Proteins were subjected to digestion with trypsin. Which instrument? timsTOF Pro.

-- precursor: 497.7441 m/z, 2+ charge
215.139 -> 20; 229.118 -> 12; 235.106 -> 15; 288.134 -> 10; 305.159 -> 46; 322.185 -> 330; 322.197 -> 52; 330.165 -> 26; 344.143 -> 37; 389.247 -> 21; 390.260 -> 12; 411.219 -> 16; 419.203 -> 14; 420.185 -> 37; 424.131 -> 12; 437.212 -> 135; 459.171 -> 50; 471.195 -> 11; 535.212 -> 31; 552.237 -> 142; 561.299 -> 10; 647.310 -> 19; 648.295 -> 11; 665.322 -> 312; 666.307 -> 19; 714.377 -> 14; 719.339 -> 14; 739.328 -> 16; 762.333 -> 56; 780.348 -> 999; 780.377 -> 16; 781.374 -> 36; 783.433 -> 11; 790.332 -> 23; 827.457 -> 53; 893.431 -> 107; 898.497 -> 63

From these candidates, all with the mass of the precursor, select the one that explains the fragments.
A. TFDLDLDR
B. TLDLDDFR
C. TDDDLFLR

TLDLDDFR (B). Matches among the b and y ions: 1 for A, 8 for B and 1 for C.

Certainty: near certain
Annotation: y6 = 780.348, y2 = 322.185, y5 = 665.322, y4 = 552.237, y3 = 437.212, y7 = 893.431, y6-H2O = 762.333, DLDD internal = 459.171, y2-NH3 = 305.159, DLD internal = 344.143, y3-NH3 = 420.185, y4-NH3 = 535.212, b3 = 330.165, b2 = 215.139, y5-H2O = 647.310, y3-H2O = 419.203, LD internal = 229.118, y5-NH3 = 648.295